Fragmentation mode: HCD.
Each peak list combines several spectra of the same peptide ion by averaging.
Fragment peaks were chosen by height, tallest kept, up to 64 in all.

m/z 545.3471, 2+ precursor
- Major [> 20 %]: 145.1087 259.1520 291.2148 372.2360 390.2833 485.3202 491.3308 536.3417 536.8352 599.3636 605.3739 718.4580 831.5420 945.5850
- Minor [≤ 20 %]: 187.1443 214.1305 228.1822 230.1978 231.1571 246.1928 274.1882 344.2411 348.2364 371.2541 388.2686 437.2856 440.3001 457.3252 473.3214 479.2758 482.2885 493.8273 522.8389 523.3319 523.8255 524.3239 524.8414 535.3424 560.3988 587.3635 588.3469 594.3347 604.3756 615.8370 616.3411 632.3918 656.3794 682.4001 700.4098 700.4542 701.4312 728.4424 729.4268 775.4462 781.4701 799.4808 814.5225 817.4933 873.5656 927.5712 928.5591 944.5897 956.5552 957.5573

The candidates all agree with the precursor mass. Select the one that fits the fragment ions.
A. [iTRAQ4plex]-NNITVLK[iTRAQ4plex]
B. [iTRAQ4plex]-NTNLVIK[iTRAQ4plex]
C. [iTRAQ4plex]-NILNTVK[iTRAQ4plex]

Answer: C
b and y ions that find a matching peak: 4 for A, 4 for B and 12 for C.

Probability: 99%
Identified fragments: 145.1087: tag ion, 231.1571: a1, 259.1520: b1, 274.1882: y1-NH3, 291.2148: y1, 344.2411: a2, 372.2360: b2, 390.2833: y2, 457.3252: a3, 473.3214: y3-H2O, 485.3202: b3, 491.3308: y3, 536.3417: prec-H2O 2+, 536.8352: prec-NH3 2+, 587.3635: y4-H2O, 588.3469: y4-NH3, 599.3636: b4, 605.3739: y4, 682.4001: b5-H2O, 700.4098: b5, 700.4542: y5-H2O, 701.4312: y5-NH3, 718.4580: y5, 781.4701: b6-H2O, 799.4808: b6, 814.5225: y6-NH3, 831.5420: y6